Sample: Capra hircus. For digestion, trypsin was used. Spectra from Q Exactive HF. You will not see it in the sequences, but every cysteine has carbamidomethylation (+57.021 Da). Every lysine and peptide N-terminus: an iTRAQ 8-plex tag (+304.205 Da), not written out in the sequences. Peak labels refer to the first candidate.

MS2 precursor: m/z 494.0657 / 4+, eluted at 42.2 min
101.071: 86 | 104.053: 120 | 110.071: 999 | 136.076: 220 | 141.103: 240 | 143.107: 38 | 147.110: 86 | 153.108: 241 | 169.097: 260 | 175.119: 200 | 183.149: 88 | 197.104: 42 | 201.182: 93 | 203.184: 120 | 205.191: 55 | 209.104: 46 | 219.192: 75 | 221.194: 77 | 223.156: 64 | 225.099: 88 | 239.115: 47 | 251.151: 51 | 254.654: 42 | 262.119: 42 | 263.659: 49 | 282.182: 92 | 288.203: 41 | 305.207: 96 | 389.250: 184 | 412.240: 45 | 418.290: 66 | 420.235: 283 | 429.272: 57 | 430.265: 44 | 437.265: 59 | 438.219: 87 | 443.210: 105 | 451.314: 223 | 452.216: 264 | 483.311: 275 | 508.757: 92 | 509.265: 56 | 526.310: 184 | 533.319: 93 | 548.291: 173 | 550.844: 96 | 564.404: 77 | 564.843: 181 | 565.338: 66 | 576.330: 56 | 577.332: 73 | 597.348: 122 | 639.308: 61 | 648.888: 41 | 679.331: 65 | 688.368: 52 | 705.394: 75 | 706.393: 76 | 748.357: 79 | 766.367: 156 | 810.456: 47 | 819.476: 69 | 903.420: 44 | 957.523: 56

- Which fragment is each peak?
  y1 +K 451.31
b1 +L 418.29
b2 +D 533.32
b3++ +K 483.31
b4++ +Y 564.84
b6++ +PA 648.89
Y immonium 136.08

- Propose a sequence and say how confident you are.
  LDKYPALLK
Estimated probability: 99%
Other contenders: none found

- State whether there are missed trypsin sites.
  Yes; the enzyme missed 1, after K3.

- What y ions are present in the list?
  y1.